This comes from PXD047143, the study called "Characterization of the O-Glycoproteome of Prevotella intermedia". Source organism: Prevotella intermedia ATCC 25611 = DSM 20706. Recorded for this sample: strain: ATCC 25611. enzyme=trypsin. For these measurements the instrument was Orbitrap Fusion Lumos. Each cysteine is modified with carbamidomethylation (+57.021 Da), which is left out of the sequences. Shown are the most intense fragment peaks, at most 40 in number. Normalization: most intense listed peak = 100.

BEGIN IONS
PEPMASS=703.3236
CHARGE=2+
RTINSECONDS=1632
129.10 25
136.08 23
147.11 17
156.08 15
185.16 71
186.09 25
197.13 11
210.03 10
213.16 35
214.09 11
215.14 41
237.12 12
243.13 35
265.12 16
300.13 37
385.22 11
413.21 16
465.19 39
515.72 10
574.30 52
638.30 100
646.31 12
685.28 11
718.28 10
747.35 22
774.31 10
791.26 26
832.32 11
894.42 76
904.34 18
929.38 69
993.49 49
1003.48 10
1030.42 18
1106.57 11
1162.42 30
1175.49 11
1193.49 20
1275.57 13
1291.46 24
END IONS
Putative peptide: VIYTPNSECSVH
Estimated confidence: 99%
PTMs: only the fixed ones | Precursor error: -1.2 ppm | Backbone bonds with an ion: 6 of 11 | Neutral mass: 1404.633 Da | Peptide ends: one end was not made by the enzyme
Peaks accounted for: a2 at 185.16; y8 at 929.38; y8 2+ at 465.19; b2 at 213.16; immonium Y at 136.08; y10 at 1193.49; y9 at 1030.42; y1 at 156.08; y10-H2O at 1175.49; y7 at 832.32; y6 at 718.28; y9 2+ at 515.72